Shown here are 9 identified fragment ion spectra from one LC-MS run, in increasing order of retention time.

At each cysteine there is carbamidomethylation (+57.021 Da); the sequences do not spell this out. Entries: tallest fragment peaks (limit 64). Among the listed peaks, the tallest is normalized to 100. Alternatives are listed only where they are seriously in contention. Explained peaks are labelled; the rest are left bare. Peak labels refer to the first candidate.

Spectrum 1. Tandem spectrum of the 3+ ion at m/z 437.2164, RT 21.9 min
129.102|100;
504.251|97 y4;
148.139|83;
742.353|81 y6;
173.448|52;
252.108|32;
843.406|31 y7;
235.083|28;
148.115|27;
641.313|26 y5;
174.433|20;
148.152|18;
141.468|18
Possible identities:
1. SKNHTTHNQSR (confidence 90%)

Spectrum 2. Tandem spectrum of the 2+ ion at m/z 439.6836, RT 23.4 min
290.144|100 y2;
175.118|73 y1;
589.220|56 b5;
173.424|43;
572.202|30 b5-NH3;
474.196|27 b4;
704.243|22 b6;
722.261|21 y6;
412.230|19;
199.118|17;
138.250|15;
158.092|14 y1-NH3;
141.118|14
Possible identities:
1. RSDDDDR (confidence 99%)

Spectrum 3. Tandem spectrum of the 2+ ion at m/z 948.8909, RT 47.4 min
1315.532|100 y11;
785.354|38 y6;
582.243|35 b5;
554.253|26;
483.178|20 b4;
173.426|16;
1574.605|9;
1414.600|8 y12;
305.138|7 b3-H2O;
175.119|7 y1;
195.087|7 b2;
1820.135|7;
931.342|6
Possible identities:
1. HGQCVPTCGDGFYQDR (confidence 90%)

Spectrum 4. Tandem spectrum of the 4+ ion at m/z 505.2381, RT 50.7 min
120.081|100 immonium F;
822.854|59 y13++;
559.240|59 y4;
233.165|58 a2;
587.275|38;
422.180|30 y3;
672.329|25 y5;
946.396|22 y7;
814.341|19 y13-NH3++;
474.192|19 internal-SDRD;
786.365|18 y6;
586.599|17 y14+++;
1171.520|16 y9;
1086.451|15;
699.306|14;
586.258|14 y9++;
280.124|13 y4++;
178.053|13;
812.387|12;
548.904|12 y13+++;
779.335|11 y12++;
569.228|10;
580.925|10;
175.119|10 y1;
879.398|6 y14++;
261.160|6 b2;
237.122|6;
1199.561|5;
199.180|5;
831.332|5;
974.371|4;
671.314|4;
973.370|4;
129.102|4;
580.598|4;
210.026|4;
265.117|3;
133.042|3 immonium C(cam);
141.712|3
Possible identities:
1. FLISDRDPQCNLHCSR (confidence 99%)

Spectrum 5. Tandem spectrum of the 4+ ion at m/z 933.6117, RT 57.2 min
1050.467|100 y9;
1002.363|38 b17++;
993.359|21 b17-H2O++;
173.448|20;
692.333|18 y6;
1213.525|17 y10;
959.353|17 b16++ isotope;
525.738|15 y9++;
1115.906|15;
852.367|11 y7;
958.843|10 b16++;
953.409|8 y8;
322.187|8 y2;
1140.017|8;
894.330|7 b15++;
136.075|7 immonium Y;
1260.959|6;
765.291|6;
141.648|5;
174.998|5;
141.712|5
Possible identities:
1. HFVCDHDRDCADGSDESPECEYPTCGPSEFR (confidence 90%)

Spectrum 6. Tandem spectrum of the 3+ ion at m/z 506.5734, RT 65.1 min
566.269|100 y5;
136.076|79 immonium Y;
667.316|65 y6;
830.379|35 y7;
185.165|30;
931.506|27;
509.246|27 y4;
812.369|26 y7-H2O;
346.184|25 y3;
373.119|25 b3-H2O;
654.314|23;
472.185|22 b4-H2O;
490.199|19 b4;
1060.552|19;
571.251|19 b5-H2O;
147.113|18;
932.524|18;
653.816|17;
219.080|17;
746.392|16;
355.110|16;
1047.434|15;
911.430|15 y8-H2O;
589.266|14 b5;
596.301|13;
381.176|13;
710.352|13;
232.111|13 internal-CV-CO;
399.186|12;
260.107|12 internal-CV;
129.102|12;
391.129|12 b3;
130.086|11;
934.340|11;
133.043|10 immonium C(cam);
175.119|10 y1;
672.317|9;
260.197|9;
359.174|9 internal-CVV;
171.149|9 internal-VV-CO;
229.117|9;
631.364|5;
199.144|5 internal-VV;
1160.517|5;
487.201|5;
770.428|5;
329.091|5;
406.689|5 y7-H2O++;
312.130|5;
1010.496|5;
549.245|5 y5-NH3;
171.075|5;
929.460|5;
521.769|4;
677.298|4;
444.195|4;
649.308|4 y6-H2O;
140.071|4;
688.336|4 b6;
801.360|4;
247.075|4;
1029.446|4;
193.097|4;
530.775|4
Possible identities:
1. ETCVVVYTGYGNR (confidence 99%)
Another precursor seems to contribute: VLDMEGKDEELIK, charge 3, m/z 506.93; its peaks: y1 (147.113) | y2 (260.197) | y5 (631.364) | y6 (746.392) | y8 (931.506) | y9 (1060.552)

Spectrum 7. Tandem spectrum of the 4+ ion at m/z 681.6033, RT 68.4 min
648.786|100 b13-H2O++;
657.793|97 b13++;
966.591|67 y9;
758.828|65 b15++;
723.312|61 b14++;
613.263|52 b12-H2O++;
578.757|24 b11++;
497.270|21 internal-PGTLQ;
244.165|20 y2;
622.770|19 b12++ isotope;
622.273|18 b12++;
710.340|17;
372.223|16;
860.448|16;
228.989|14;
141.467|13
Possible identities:
1. AAHHQMNHSAASAMALQPGTLQLIPK (confidence 90%)

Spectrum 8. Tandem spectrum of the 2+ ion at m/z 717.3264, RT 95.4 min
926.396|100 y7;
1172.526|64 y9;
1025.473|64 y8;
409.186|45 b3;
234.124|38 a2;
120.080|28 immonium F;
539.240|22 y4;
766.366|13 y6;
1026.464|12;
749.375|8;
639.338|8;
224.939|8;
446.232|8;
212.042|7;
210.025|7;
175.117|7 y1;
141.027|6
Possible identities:
1. NFFVCQVCGFR (confidence 99%)

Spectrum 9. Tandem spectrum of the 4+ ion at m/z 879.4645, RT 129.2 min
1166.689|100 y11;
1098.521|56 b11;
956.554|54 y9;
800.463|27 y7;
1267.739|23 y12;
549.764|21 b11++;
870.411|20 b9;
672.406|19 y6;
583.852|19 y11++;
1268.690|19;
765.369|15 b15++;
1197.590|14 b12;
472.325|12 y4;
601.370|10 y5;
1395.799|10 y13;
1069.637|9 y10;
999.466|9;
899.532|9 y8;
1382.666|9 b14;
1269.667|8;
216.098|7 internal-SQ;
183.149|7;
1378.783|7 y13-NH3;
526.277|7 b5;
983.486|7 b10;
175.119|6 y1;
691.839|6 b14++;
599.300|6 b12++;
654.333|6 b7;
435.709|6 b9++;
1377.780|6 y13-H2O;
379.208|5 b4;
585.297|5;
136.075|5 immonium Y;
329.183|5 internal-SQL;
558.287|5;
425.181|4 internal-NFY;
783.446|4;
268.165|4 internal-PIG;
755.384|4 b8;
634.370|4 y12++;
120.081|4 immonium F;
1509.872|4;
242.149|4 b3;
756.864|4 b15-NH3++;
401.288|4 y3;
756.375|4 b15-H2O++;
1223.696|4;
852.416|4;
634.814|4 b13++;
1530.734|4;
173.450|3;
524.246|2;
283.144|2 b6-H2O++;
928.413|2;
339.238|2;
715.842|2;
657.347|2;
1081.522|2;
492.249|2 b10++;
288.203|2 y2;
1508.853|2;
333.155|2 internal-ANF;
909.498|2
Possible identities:
1. VAAHFGATDLDVANFYVSQLQTPIGVQAEALLR (confidence 99%)

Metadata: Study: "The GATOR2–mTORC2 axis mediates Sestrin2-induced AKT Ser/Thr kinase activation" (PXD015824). The origin of the sample is Homo sapiens. The study asks how Sestrin2 activates AKT in liver cells and whether it acts through GATOR2 and mTORC2. HepG2 cells were transduced with adenovirus expressing GFP (control) or Flag-Sestrin2, and Flag immunoprecipitates were analysed by LC-MS/MS to identify Sestrin2 interaction partners. HepG2 lysates (CHAPS buffer) Flag-bead pull-down, on-bead reduction, alkylation, trypsin digestion, C18 desalting; nano-LC on 50 cm PepMap C18, 180 min gradient; Orbitrap Fusion, data-dependent CID MS/MS, top speed. The sample: strain: HepG2; material: cell lysate; extract: anti-Flag pull-down; time: 24 h after adenovirus. Enzymatic digestion was performed using trypsin. Data were collected with HCD fragmentation on Orbitrap Fusion.